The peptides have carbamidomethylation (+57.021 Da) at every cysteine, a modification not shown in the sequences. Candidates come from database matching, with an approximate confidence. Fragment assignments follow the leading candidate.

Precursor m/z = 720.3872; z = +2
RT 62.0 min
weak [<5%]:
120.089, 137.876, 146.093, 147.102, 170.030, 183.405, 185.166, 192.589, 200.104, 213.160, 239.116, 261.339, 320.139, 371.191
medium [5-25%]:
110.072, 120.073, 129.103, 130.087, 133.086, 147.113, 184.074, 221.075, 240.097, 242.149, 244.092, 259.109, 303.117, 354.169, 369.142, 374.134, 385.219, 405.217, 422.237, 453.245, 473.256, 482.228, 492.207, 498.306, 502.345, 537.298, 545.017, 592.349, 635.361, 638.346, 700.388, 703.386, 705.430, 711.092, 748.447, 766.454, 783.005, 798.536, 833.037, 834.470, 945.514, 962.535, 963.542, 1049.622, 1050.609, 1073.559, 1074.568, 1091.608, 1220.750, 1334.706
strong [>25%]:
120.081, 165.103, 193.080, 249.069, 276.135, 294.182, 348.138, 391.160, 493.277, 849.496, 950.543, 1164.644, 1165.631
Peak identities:
m/z 147.113: y1 +K
m/z 385.219: y3 +TH
m/z 498.306: y4 +I
m/z 635.361: y5 +H
m/z 748.447: y6 +L
m/z 849.496: y7 +T
m/z 950.543: y8 +T
m/z 1049.622: y9 +V
m/z 1164.644: y10 +D
m/z 276.135: b2 +FQ
m/z 391.160: b3 +D
m/z 129.103: y1-H2O
m/z 130.087: y1-NH3
m/z 638.346: y11-NH3 2+
m/z 259.109: b2-NH3
m/z 374.134: b3-NH3
m/z 453.245: int TTLH
m/z 110.072: imm(H)
m/z 120.081: imm(F)
Possible peptides:
  FQDVTTLHITHK	99%
Chemical formula: C65H102N18O19 | Theoretical neutral mass: 1438.7569 Da | Protein's organism: Homo sapiens | Precursor neutral mass: 1438.760 Da | Order not shown by the fragments: F1-Q2, T10-H11

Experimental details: The origin of the sample is Homo sapiens. Fragmentation was carried out by HCD.